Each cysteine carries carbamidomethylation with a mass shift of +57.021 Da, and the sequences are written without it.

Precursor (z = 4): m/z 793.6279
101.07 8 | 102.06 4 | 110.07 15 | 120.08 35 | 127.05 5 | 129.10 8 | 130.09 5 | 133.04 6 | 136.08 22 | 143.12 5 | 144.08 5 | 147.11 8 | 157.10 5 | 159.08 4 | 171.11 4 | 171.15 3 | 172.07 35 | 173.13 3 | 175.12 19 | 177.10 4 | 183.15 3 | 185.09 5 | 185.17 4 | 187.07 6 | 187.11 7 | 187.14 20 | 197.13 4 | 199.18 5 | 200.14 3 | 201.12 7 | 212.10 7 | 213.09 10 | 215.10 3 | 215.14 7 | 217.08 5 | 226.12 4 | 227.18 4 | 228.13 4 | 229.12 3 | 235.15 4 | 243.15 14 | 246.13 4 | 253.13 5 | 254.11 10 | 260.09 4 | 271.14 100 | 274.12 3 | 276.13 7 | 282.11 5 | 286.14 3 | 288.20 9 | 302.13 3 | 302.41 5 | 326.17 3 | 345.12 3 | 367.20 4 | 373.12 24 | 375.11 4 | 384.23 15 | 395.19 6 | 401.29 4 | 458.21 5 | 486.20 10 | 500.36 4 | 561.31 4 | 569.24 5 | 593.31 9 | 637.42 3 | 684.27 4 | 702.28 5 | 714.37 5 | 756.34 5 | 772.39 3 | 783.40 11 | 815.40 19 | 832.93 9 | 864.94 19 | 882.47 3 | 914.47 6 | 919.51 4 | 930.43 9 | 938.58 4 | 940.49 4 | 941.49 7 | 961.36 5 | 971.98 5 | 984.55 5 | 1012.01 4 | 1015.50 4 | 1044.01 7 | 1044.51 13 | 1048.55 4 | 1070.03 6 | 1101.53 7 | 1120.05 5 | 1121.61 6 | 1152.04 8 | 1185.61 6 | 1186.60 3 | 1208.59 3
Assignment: NGVLPDCLTDGSDVVSDLEHEEM[+15.9949]K[+114.0429]ILR, confident, 99%
Monoisotopic mass: 3170.4860 Da
Intensity explained: 71%
Protein match: Cilia- and flagella-associated protein 36 (CFAP36, Q96G28)
Residues: 132-158
Peak labels: {"immonium E": 102.06, "immonium H": 110.07, "internal GV-CO": 129.10, "immonium C(cam)": 133.04, "a2": 144.08, "internal GV": 157.10, "b2": 172.07, "y1": 175.12, "internal PD-CO": 185.09, "internal VS": 187.11, "internal LT-CO": 187.14, "internal LT-H2O": 197.13, "internal IL-CO": 199.18, "internal DL-CO": 201.12, "internal PD": 213.09, "internal DV": 215.10, "internal LT": 215.14, "internal TD": 217.08, "internal IL": 227.18, "internal DL": 229.12, "a3": 243.15, "internal CL-CO": 246.13, "b3-H2O": 253.13, "b3-NH3": 254.11, "internal DGS": 260.09, "b3": 271.14, "internal CL": 274.12, "y2": 288.20, "internal SDV": 302.13, "internal LPD": 326.17, "b4-NH3": 367.20, "internal PDC": 373.12, "internal DGSD": 375.11, "b4": 384.23, "y3": 401.29, "internal LPDC": 486.20, "y8-CH4SO++": 561.31, "y8++": 593.31, "internal PDCLTD": 702.28, "y10++": 714.37, "b7": 756.34, "y12-CH4SO++": 783.40, "y12++": 815.40, "y13-CH4SO++": 832.93, "y13++": 864.94, "y14-CH4SO++": 882.47, "y14++": 914.47, "y6": 919.51, "y15++": 971.98, "y7-CH4SO": 984.55, "y17-CH4SO++": 1012.01, "y16++": 1015.50, "y17++": 1044.01, "y17++ iso1": 1044.51, "y7": 1048.55, "y18++": 1101.53, "y19-CH4SO++": 1120.05, "y8-CH4SO": 1121.61, "y19++": 1152.04, "y8": 1185.61, "y20++": 1208.59}

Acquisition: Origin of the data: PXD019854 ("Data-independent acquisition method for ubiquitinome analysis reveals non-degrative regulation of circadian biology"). This sample is of Homo sapiens origin. Sample conditions: strain: U2OS; material: cells; treatment: MG132 (proteasome inhibitor); dose: 10 µM; time: 4 h; medium: DMEM with 10% fetal bovine serum; extract: diGly (K-ε-GG) antibody enrichment; fraction: pool P2. Digestion protease: trypsin. Fragmentation was carried out by HCD, with Q Exactive as the instrument.